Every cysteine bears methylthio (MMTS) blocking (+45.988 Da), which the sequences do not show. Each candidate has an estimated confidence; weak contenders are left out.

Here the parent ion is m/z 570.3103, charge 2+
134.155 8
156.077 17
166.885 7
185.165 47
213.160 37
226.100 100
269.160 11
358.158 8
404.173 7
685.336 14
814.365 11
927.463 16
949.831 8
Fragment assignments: y5 at 685.336, y7 +EL at 927.463, b2 +VL at 213.160, a2 at 185.165
Candidate: VLELFESFR [90%]
Elemental formula: C54H82N12O15
Cleavages seen: 2 of 8
Protein match: Sacsin (SACS, Q9NZJ4)
Species: Homo sapiens
Measured neutral mass: 1138.606 Da
Stretches of unproven order: V1-L2, E3-L4, F5-R9

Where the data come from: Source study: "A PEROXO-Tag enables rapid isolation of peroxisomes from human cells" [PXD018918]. Species sampled: Homo sapiens. The sample: strain: HEK293T; material: whole-cell lysate; extract: none (whole-cell digest); pool: Control-PEROXO and HA-PEROXO cells combined, high pH fractionated. Proteolysis: trypsin. Instrument: Q Exactive HF-X.